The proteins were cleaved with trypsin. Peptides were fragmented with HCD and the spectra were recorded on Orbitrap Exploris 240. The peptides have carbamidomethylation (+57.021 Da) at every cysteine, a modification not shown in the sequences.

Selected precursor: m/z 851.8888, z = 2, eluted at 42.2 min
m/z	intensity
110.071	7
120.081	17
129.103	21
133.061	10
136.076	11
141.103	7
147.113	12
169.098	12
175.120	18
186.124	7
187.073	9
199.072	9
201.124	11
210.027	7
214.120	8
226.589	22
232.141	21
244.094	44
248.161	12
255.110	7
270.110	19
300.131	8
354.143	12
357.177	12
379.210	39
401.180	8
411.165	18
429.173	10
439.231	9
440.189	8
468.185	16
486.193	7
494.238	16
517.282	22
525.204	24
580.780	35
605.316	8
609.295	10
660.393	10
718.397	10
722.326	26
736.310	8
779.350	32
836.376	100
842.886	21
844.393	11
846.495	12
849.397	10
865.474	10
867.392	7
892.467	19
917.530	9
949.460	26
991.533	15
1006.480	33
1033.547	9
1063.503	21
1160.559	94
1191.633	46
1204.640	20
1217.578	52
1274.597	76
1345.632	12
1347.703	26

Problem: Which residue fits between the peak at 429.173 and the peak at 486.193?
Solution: Gap of 57.020 observed, consistent with residue mass 57.021 for glycine (G).

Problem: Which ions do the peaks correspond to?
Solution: y1 = 175.120, y2 = 232.141, y3 = 379.210, y4 = 494.238, y6 = 722.326, y7 = 779.350, y8 = 836.376, y9 = 949.460, y10 = 1006.480, y11 = 1063.503, y12 = 1160.559, y12^2 = 580.780, y13 = 1217.578, y13^2 = 609.295, y14 = 1274.597, y15 = 1345.632, b3 = 244.094, b6 = 429.173, b7 = 486.193, b12 = 867.392, b6-H2O = 411.165, b7-H2O = 468.185, b8-H2O = 525.204, b11-H2O = 736.310, b12-H2O = 849.397, a6 = 401.180, precursor-H2O^2 = 842.886, int GQ(deam) = 187.073, int PGGLGG = 439.231, immonium F = 120.081

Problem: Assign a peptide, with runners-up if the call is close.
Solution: GGQ(deam)GGAGGPGGLGGPMDFGR
Chance of being right: 95%
Other candidates: none close

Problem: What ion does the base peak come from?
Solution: At m/z 836.376 the ion is y8, which denotes the last 8 residues (GGPMDFGR), charge 1+.

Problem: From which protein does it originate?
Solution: ATP-dependent zinc metalloprotease FTSH 5, chloroplastic (FTSH5, Q9FH02), residues 215 to 234 (shared; other genes: 3).